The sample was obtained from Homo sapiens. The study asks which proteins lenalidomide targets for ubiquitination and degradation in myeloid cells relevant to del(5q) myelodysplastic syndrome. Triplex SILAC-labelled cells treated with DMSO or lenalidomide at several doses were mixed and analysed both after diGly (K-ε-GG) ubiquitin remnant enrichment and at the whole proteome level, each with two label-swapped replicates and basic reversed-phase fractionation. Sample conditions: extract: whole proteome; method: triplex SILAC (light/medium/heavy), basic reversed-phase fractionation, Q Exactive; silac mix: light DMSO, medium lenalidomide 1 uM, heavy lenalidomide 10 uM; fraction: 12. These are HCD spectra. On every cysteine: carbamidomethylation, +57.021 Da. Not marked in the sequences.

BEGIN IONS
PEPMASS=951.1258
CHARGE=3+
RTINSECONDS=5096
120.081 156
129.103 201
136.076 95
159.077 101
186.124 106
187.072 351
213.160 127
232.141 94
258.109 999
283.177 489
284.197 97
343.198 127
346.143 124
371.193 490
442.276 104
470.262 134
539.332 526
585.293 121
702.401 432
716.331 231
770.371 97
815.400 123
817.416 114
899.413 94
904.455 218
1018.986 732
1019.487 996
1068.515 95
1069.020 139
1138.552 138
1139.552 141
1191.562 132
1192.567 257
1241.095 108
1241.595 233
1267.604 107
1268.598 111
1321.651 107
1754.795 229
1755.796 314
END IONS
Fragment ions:
mz,ion
120.081,imm. F
136.076,imm. Y
159.077,a2
186.124,internal GK
187.072,b2
213.160,internal IV
232.141,y2
258.109,b3
283.177,internal PGK
284.197,internal AIV
343.198,a4
346.143,internal VDM
371.193,b4
442.276,y4
470.262,b5
539.332,y5
585.293,b6
702.401,y6
716.331,b7
815.400,b8
817.416,y7
904.455,y8
1018.986,y18²⁺
1019.487,y18²⁺ isotope
1068.515,y19²⁺
1069.020,y19²⁺ isotope
1138.552,y10
1139.552,y10 isotope
1191.562,y21²⁺
1241.095,y22²⁺
1241.595,y22²⁺ isotope
1267.604,y11
1268.598,y11 isotope
1754.795,y15
1755.796,y15 isotope
Sequences that fit:
1) DAAIVDMVPGKPMCVESFSDYPPLGR: near certain, 99%
PTMs: only the fixed ones
Elemental formula: C125H195N31O39S3
Calculated mass: 2850.3391 Da
Share of listed intensity explained: 92%
Bonds covered: 16 of 25
Order not shown by the fragments: D1-A2, P9-K11, P12-V15, S17-F18, P23-L24, G25-R26